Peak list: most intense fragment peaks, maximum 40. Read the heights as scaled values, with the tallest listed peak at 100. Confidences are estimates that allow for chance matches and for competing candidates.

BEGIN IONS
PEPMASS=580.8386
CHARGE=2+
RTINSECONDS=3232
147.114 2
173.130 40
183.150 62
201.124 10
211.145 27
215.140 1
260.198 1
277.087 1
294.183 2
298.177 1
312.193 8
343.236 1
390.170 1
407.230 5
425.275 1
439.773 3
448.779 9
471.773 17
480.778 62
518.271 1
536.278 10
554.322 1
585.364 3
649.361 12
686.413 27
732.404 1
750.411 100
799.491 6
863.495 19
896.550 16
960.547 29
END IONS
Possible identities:
1. SLPITIEM(ox)LK	confident
Modified residues: oxidation on M8
Formula: C52H93N11O16S
Share of listed intensity explained: 99%
Protein: Phosphatase and actin regulator 4 (PHACTR4, Q8IZ21)
Organism: Homo sapiens
Neutral mass: 1159.663 Da
Order not shown by the fragments: S1-L2
Fragment ions: 147.114 [y1] | 260.198 [y2] | 407.230 [y3] | 536.278 [y4] | 649.361 [y5] | 750.411 [y6] | 863.495 [y7] | 960.547 [y8] | 480.778 [y8++] | 201.124 [b2] | 298.177 [b3] | 343.236 [y3-CH4SO] | 518.271 [y4-H2O] | 585.364 [y5-CH4SO] | 686.413 [y6-CH4SO] | 732.404 [y6-H2O] | 799.491 [y7-CH4SO] | 896.550 [y8-CH4SO] | 448.779 [y8-CH4SO++] | 471.773 [y8-H2O++] | 173.130 [a2] | 183.150 [int LP-CO] | 211.145 [int LP] | 215.140 [int IT] | 277.087 [int EM(ox)] | 294.183 [int PIT-H2O] | 312.193 [int PIT] | 390.170 [int IEM(ox)] | 425.275 [int LPIT] | 554.322 [int PITIE]

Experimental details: The origin of the sample is Homo sapiens. Digested with trypsin. Dissociation method: HCD.